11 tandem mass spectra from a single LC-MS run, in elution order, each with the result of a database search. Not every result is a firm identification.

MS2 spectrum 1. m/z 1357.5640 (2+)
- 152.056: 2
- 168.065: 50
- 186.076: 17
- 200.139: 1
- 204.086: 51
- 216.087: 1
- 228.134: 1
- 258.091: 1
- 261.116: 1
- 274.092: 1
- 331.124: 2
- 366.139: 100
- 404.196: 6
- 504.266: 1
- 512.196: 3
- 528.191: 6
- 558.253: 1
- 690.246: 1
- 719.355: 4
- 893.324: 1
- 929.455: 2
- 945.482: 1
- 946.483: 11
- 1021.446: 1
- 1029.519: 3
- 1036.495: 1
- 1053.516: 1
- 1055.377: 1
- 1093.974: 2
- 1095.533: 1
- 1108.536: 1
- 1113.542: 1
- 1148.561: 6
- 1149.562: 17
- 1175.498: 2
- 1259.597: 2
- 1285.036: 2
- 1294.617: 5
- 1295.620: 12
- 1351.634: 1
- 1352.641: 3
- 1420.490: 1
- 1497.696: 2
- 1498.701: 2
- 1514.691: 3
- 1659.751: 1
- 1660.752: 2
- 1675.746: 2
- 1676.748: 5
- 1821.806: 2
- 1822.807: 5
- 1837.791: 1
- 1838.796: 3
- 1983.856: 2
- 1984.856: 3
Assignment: unidentified

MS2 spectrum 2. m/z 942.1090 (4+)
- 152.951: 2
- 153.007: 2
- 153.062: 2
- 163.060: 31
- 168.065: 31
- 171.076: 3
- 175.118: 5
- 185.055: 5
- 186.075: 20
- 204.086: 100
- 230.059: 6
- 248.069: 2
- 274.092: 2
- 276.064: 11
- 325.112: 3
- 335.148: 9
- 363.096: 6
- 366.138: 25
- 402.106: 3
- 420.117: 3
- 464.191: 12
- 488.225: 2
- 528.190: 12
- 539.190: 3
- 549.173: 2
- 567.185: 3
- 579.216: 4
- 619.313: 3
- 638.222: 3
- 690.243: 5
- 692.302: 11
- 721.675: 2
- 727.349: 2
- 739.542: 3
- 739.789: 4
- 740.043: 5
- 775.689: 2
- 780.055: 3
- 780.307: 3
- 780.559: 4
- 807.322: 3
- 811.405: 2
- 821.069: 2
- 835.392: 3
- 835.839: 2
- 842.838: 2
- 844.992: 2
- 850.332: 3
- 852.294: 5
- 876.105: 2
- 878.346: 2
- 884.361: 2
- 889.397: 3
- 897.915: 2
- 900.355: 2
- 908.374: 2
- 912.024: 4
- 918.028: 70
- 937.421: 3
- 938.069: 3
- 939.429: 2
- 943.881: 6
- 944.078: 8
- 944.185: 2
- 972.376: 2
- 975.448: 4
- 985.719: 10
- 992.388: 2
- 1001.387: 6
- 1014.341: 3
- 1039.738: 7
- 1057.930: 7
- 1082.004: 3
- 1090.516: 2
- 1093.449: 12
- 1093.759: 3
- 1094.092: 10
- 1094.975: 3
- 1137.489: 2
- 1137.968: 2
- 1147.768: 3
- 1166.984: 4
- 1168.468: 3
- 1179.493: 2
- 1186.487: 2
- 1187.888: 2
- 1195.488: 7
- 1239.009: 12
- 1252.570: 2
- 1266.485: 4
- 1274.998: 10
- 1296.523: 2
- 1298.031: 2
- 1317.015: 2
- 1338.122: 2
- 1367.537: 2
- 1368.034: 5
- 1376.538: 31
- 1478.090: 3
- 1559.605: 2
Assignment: C(cam)DSGFALDSEERN(HexNAc2Hex5)C(cam)TDIDEC(cam)R, strong, 90%
Peak identities: 204.09 [HexNAc]; 918.03 [Y1+++]; 168.07 [HexNAc-2H2O]; 1376.54 [Y1++]; 366.14 [HexHexNAc]; 186.08 [HexNAc-H2O]; 464.19 [y3+]; 528.19 [Hex2HexNAc]; 692.30 [y5+]; 276.06 [b2+]; 1094.09 [Y4+++ isotope]; 1275.00 [Y0++]; 985.72 [Y2+++]; 335.15 [y2+]; 1039.74 [Y3+++]; 363.10 [b3+]; 175.12 [y1+]; 740.04 [Y2++++ 2nd isotope]; 780.56 [Y3++++ 2nd isotope]; 739.79 [Y2++++ isotope]; 579.22 [y4+]; 780.31 [Y3++++ isotope]; 539.19 [a5+]; 402.11 [b4-H2O+]; 420.12 [b4+]; 567.19 [b5+]; 850.33 [Y0+++]; 1093.76 [Y4+++]; 807.32 [y6+]; 780.06 [Y3++++]; 638.22 [b6+]; 1147.77 [Y5+++]; 739.54 [Y2++++]; 248.07 [a2+]; 908.37 [y7+]; 549.17 [b5-H2O+]; 1367.54 [b12+]

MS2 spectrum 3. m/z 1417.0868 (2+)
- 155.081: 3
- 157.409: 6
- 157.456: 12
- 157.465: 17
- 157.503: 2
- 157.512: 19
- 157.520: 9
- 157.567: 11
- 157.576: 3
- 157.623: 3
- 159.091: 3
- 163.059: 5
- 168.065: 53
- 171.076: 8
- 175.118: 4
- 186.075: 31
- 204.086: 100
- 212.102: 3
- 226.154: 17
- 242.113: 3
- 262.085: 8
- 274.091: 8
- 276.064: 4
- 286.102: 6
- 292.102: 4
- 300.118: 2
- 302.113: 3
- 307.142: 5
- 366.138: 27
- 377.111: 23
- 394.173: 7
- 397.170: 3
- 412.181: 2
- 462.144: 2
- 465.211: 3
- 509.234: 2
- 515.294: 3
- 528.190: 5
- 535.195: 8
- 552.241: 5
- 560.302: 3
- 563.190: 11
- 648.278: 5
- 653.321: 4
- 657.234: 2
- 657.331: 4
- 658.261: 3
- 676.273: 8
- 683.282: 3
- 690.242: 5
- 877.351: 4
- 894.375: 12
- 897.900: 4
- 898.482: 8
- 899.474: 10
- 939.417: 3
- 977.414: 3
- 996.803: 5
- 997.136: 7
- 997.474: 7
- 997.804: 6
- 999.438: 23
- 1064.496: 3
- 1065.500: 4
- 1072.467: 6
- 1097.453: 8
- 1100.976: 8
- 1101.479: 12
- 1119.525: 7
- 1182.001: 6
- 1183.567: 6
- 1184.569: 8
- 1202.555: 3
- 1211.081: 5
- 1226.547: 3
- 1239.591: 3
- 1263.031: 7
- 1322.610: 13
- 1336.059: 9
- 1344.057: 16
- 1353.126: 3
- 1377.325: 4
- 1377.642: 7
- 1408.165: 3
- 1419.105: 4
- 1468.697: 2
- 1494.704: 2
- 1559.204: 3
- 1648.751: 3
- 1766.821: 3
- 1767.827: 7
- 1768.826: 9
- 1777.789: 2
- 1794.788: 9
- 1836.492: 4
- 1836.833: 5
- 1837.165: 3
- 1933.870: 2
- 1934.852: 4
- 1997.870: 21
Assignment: TC(cam)DWLPKPNMSASC(cam)K, glycosylated (about 1038 Da of glycan, composition uncertain), strong, 90%
Peak identities: 204.09 [HexNAc]; 168.07 [HexNAc-2H2O]; 186.08 [HexNAc-H2O]; 366.14 [HexHexNAc]; 377.11 [b3+]; 999.44 [Y1++]; 1997.87 [Y1+]; 226.15 [PK internal]; 1344.06 [Y5++]; 1101.48 [Y2++ isotope]; 894.38 [y8+]; 563.19 [b4+]; 1794.79 [Y0+]; 1100.98 [Y2++]; 676.27 [b5+]; 262.09 [b2+]; 535.20 [a4+]; 394.17 [y3+]; 1119.53 [y10+]; 1263.03 [Y4++]; 1182.00 [Y3++]; 1072.47 [Y1+Fuc++]; 307.14 [y2+]; 552.24 [y5+]; 528.19 [Hex2HexNAc]; 648.28 [a5+]; 897.90 [Y0++]; 276.06 [C(cam)D internal]; 877.35 [y8-NH3+]; 683.28 [y6+]; 302.11 [DW internal]; 212.10 [PN internal]; 465.21 [y4+]; 159.09 [immonium W]; 658.26 [b5-H2O+]; 462.14 [C(cam)DW internal]

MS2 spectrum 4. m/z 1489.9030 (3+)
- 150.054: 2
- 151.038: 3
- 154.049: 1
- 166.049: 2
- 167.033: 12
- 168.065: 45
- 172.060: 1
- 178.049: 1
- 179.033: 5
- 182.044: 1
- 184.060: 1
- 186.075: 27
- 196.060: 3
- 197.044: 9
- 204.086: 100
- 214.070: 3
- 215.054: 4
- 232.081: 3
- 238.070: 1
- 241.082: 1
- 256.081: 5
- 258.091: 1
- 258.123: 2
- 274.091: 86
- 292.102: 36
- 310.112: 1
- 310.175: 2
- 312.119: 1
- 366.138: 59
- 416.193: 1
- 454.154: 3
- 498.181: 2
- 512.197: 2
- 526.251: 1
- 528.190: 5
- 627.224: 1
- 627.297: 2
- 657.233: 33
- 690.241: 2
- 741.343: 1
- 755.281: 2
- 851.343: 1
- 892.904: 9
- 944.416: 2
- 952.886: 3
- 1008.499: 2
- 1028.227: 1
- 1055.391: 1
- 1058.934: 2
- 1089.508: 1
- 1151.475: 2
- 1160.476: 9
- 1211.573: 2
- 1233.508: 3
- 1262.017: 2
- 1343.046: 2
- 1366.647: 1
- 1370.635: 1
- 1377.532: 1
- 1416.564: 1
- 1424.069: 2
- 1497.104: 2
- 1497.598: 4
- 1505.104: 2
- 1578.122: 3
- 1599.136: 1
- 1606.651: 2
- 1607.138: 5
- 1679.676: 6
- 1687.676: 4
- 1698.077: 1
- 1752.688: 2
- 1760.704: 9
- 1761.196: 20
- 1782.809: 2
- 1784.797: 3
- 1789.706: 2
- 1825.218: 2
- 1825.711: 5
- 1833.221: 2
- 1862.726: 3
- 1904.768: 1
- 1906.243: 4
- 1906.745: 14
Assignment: AWGTPC(cam)EM(ox)C(cam)PAVN(HexNAc4Hex5Fuc1NeuAc2)TSEYK, strong, 90%
Peak identities: 204.09 [HexNAc]; 274.09 [NeuAc-H2O]; 366.14 [HexHexNAc]; 168.07 [HexNAc-2H2O]; 292.10 [NeuAc]; 657.23 [HexHexNAcNeuAc]; 186.08 [HexNAc-H2O]; 1160.48 [Y1++]; 528.19 [Hex2HexNAc]; 1233.51 [Y1+Fuc++]; 310.18 [y2+]; 1424.07 [Y4++]; 258.12 [b2+]; 1058.93 [Y0++]; 1262.02 [Y2++]; 1789.71 [b16-H2O+]; 1343.05 [Y3++]; 1008.50 [y9+]; 512.20 [HexHexNAcFuc]; 627.30 [y5+]; 1505.10 [Y5++]; 741.34 [y6+]; 416.19 [b4+]; 258.09 [PC(cam) internal]; 851.34 [y14++]; 526.25 [y4+]

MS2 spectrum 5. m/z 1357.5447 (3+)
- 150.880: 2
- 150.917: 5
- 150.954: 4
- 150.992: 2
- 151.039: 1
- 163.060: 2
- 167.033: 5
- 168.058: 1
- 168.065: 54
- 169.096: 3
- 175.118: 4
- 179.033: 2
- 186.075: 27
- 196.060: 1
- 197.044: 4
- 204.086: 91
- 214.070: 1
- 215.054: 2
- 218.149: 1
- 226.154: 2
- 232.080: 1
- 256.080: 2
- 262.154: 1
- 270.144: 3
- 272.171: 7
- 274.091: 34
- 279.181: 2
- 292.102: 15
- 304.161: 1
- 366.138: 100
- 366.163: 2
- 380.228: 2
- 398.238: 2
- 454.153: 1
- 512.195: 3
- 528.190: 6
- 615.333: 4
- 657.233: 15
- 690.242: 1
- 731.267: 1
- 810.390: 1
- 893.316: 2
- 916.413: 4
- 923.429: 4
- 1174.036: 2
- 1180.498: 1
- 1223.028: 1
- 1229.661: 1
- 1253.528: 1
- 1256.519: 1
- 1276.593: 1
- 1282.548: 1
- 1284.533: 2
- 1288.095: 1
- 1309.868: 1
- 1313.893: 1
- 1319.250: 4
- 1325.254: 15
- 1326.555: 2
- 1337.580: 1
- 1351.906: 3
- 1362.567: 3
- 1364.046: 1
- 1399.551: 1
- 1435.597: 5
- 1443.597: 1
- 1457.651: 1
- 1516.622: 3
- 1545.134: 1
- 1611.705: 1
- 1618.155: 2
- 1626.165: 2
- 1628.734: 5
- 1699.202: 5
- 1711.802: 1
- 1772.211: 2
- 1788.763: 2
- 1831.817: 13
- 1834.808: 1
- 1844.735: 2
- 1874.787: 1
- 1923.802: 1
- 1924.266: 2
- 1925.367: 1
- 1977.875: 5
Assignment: none found

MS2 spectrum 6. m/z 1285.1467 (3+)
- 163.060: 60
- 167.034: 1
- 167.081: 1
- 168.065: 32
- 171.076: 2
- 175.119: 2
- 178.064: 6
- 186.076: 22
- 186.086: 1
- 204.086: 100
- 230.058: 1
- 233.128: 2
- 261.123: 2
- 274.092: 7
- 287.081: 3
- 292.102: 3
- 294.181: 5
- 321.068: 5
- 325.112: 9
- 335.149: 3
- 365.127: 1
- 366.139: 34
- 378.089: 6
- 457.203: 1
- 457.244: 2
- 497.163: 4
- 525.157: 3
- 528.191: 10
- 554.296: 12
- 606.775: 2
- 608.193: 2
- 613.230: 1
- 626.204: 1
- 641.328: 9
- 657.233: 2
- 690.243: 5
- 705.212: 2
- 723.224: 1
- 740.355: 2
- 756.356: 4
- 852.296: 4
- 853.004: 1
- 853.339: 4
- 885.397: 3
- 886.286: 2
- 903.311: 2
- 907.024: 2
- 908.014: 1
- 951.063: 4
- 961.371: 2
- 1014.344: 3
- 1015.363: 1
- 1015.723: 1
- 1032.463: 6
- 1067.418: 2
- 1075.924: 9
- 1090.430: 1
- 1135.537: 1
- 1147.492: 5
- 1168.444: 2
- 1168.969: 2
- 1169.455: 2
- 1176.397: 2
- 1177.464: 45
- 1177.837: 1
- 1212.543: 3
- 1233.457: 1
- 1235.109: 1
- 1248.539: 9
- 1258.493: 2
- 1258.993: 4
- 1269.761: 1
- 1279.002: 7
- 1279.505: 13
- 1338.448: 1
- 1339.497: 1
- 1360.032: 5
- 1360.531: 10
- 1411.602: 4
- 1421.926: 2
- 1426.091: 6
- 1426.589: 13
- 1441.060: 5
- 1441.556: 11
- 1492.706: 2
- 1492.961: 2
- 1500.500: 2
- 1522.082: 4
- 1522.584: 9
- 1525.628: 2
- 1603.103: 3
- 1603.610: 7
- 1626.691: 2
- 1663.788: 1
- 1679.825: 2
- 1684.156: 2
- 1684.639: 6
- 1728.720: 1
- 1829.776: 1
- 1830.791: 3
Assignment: C(cam)C(cam)GFTNYTDFEDSPYFK carrying about 1703 Da of N-glycan of unsettled composition, strong, 90%
Peak identities: 204.09 [HexNAc]; 1177.46 [Y1++]; 366.14 [HexHexNAc]; 168.07 [HexNAc-2H2O]; 186.08 [HexNAc-H2O]; 1279.51 [Y2++ isotope]; 554.30 [y4+]; 1441.56 [Y4++ isotope]; 528.19 [Hex2HexNAc]; 1360.53 [Y3++ isotope]; 1248.54 [y10+]; 1075.92 [Y0++]; 641.33 [y5+]; 1522.58 [Y5++ isotope]; 1279.00 [Y2++]; 378.09 [b3+]; 1032.46 [y8+]; 321.07 [b2+]; 294.18 [y2+]; 1147.49 [y9+]; 1441.06 [Y4++]; 1360.03 [Y3++]; 756.36 [y6+]; 853.34 [Y2+++ isotope]; 1411.60 [y11+]; 1522.08 [Y5++]; 497.16 [a4+]; 885.40 [y7+]; 525.16 [b4+]; 1830.79 [y15+]; 261.12 [PY internal]; 886.29 [b7-NH3+]; 1626.69 [y13+]; 608.19 [b5-H2O+]; 907.02 [Y3+++]; 903.31 [b7+]; 233.13 [PY-CO internal]; 457.24 [y3+]; 626.20 [b5+]; 853.00 [Y2+++]; 723.22 [b6-NH3+]; 365.13 [C(cam)GF internal]

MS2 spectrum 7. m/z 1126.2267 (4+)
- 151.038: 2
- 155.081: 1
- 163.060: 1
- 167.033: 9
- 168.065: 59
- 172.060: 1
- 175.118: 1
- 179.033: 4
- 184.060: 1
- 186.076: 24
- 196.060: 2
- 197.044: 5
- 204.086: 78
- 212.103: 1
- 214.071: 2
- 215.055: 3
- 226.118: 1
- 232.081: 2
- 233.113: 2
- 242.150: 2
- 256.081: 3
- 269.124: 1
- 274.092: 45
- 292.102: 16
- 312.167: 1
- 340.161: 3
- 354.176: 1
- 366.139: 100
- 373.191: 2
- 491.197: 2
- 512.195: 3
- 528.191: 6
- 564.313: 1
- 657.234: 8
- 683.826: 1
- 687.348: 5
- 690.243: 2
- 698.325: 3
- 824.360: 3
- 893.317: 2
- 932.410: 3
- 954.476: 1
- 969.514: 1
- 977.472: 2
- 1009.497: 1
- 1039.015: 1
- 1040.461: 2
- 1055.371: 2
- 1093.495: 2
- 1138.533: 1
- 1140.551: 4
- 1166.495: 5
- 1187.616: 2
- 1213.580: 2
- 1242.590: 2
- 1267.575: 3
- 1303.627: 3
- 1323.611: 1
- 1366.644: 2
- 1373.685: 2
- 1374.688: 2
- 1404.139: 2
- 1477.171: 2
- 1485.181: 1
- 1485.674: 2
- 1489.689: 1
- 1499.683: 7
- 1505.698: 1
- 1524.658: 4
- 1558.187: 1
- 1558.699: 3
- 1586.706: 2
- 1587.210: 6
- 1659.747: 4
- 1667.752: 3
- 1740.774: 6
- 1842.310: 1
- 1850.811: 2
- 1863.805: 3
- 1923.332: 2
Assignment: IQMLSFAGEPLPQN(HexNAc5Hex6Fuc1NeuAc1)SSMAR, strong, 90%
Peak identities: 366.14 [HexHexNAc]; 204.09 [HexNAc]; 168.07 [HexNAc-2H2O]; 274.09 [NeuAc-H2O]; 186.08 [HexNAc-H2O]; 292.10 [NeuAc]; 657.23 [HexHexNAcNeuAc]; 528.19 [Hex2HexNAc]; 1140.55 [Y1++]; 340.16 [PQN internal]; 512.20 [HexHexNAcFuc]; 1485.67 [Y5++ isotope]; 977.47 [b9+]; 242.15 [b2+]; 1404.14 [Y4++]; 1213.58 [Y1+Fuc++]; 1187.62 [b11+]; 373.19 [b3+]; 226.12 [PQ internal]; 175.12 [y1+]; 1485.18 [Y5++]; 1039.02 [Y0++]

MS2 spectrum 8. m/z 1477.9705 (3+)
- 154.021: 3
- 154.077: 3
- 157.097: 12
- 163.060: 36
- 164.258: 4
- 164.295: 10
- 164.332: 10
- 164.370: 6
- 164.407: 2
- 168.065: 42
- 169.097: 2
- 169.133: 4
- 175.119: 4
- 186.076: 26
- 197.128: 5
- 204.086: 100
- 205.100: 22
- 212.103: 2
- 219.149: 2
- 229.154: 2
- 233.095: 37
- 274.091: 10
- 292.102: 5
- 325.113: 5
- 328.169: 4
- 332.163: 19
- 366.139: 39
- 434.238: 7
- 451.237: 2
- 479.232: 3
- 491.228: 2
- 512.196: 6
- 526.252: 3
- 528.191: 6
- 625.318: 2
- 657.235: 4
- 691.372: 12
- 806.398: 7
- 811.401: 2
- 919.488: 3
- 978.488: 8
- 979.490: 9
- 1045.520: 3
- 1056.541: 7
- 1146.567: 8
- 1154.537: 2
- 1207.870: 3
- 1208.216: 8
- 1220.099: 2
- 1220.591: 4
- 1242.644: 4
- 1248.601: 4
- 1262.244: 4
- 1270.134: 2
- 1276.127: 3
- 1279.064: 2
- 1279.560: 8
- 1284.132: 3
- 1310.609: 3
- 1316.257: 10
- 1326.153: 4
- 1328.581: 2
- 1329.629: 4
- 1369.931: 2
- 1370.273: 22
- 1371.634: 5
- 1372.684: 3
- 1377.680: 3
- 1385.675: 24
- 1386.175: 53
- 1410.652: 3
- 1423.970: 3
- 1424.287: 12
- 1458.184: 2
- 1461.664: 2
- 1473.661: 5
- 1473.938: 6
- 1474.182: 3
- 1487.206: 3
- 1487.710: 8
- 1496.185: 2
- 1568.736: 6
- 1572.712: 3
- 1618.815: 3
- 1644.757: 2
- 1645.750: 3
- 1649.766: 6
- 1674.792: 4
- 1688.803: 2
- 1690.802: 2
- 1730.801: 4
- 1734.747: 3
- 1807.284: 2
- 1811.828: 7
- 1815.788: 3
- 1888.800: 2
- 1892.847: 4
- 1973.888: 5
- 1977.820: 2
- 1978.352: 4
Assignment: TMVFPVMYLNESVHIDKETASR plus an N-glycan near 1865 Da; its composition is open, strong, 90%
Peak identities: 204.09 [HexNAc]; 1386.18 [Y1++ isotope]; 168.07 [HexNAc-2H2O]; 366.14 [HexHexNAc]; 233.10 [b2+]; 186.08 [HexNAc-H2O]; 1385.68 [Y1++]; 205.10 [a2+]; 332.16 [b3+]; 691.37 [y6+]; 1487.71 [Y2++ isotope]; 806.40 [b7+]; 1056.54 [y9+]; 434.24 [y4+]; 528.19 [Hex2HexNAc]; 197.13 [PV internal]; 169.13 [PV-CO internal]; 175.12 [y1+]; 328.17 [PVM internal]; 1242.64 [y11+]; 919.49 [y8+]; 1284.13 [Y0++]; 479.23 [b4+]; 1487.21 [Y2++]; 491.23 [PVMY internal]; 451.24 [y8-H2O++]

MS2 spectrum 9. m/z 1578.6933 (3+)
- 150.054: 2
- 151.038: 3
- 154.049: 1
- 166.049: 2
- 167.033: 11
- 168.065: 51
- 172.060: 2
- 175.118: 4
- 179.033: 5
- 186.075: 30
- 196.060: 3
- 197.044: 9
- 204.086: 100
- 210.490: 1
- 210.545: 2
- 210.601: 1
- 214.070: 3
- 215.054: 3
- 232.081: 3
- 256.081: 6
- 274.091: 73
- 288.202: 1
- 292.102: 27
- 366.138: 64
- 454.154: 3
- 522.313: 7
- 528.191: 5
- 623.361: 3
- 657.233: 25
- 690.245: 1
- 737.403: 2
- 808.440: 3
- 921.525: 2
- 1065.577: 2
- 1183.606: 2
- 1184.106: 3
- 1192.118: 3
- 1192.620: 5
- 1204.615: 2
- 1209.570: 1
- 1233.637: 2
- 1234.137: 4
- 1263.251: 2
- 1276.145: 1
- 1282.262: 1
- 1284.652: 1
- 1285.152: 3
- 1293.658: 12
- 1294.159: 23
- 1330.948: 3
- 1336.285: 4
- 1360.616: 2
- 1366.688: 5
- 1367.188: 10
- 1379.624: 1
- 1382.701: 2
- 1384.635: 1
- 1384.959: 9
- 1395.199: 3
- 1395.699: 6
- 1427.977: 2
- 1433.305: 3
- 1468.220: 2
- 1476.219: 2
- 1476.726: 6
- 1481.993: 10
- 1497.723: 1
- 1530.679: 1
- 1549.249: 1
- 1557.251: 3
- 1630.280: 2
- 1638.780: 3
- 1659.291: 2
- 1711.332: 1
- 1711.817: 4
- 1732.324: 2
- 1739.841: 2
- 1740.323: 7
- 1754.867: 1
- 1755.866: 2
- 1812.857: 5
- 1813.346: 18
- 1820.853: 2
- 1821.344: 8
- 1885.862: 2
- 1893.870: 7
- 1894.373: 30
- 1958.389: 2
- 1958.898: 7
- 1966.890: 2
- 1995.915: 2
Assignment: LGLSFNSISAVDN(HexNAc4Hex5Fuc1NeuAc2)GSLANTPHLR, strong, 90%
Peak identities: 204.09 [HexNAc]; 274.09 [NeuAc-H2O]; 366.14 [HexHexNAc]; 168.07 [HexNAc-2H2O]; 186.08 [HexNAc-H2O]; 292.10 [NeuAc]; 657.23 [HexHexNAcNeuAc]; 1294.16 [Y1++ isotope]; 1293.66 [Y1++]; 1367.19 [Y1+Fuc++ isotope]; 522.31 [y4+]; 1476.73 [Y3++ isotope]; 1395.70 [Y2++ isotope]; 1192.62 [Y0++ isotope]; 1366.69 [Y1+Fuc++]; 528.19 [Hex2HexNAc]; 175.12 [y1+]; 808.44 [y7+]; 1557.25 [Y4++]; 623.36 [y5+]; 1395.20 [Y2++]; 1192.12 [Y0++]; 737.40 [y6+]; 1065.58 [y10+]; 1476.22 [Y3++]; 1204.62 [b12+]; 921.53 [y8+]; 1468.22 [Y2+Fuc++]; 288.20 [y2+]

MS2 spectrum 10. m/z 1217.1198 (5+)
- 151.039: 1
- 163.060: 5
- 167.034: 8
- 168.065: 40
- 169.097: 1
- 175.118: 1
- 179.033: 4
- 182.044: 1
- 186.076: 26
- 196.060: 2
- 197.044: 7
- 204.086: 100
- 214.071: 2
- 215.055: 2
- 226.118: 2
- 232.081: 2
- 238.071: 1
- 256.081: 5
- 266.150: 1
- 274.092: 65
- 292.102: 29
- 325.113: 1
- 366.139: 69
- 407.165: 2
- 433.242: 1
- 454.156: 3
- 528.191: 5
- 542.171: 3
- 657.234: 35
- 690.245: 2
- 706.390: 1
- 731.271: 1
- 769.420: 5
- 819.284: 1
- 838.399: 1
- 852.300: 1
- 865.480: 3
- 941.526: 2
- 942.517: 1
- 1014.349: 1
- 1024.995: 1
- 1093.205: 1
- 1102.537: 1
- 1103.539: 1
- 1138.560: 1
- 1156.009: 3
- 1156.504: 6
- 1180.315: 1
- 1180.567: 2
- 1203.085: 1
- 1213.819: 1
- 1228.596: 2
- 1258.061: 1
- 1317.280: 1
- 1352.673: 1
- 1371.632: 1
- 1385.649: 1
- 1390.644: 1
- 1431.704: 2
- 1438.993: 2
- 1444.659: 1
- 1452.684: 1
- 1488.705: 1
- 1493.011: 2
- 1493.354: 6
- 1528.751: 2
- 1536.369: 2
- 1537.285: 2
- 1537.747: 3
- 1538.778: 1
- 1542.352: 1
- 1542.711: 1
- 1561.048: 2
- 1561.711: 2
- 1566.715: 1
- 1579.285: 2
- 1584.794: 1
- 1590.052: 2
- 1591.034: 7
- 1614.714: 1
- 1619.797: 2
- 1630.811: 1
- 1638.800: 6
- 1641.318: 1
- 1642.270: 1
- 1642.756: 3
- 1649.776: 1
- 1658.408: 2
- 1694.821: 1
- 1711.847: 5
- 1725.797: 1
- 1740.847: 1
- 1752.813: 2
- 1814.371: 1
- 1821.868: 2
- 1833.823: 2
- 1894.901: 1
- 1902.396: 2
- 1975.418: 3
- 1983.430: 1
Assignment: not identified

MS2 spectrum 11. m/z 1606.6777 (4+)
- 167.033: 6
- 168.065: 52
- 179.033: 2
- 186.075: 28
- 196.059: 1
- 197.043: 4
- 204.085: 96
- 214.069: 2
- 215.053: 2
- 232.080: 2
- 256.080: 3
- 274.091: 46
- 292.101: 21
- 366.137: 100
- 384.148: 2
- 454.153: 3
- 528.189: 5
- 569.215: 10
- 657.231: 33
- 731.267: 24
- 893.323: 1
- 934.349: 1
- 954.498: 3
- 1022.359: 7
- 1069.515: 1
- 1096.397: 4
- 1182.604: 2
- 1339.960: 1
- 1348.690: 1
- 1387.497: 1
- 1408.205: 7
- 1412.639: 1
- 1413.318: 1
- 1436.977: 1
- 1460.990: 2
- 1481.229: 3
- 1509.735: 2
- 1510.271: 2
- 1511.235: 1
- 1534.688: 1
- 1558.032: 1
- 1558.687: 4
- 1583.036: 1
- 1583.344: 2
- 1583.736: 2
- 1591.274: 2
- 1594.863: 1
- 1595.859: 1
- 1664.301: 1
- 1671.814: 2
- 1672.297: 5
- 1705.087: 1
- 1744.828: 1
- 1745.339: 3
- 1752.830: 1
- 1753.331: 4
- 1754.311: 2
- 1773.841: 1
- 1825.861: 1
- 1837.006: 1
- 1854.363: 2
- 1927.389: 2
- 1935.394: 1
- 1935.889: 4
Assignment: unassigned

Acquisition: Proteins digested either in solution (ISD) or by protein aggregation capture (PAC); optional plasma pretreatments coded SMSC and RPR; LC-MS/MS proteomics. Protein digestion was performed with trypsin. Dissociation method: HCD.